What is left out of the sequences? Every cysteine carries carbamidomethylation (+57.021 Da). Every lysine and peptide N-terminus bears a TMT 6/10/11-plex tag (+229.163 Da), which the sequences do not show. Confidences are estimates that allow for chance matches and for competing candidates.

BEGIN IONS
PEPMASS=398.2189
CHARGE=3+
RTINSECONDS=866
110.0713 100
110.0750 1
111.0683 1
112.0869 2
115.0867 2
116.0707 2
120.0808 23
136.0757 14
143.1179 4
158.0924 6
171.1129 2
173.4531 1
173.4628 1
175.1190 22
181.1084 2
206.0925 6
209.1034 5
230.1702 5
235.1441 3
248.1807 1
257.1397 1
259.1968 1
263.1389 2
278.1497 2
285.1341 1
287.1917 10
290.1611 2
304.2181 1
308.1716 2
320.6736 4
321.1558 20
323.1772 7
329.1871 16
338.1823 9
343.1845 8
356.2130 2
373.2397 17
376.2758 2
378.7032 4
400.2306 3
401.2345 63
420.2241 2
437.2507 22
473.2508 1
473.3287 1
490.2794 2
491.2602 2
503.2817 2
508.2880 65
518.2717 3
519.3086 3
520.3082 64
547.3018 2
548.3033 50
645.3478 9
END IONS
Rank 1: GNFHAVYR
Confidence in the match: very high
Formula: C52[13C]4H82N15[15N]O13 | Precursor error: -0.3 ppm | Backbone bonds with an ion: 7 of 7 | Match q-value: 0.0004 | From protein: Protein S100-A8 (S100A8, P05109) | Residues: 24-31 | Organism: Homo sapiens | Order taken from the database: none
Assignments: 110.0713 (imm H), 112.0869 (imm R-17), 120.0808 (imm F), 136.0757 (imm Y), 143.1179 (AV-28 internal), 158.0924 (y1-17), 171.1129 (AV internal), 175.1190 (y1), 181.1084 (HA-28 internal), 209.1034 (HA internal), 230.1702 (tag ion), 235.1441 (VY-28 internal), 257.1397 (FH-28 internal), 259.1968 (a1), 263.1389 (VY internal), 285.1341 (FH internal), 287.1917 (b1), 308.1716 (HAV internal), 321.1558 (y2-17), 323.1772 (y5^2+), 338.1823 (y2), 343.1845 (b4^2+), 373.2397 (a2), 378.7032 (b5^2+), 401.2345 (b2), 420.2241 (y3-17), 437.2507 (y3), 490.2794 (y4-18), 491.2602 (y4-17), 508.2880 (y4), 520.3082 (a3), 548.3033 (b3), 645.3478 (y5)

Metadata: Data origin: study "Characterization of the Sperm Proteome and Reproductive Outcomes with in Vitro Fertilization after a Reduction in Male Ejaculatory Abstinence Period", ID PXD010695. Sample: Homo sapiens. Conditions of this sample: material: sperm from semen; clinical group: normal. Enzymatic digestion was performed using trypsin. How were the spectra acquired? On Orbitrap Fusion, using HCD.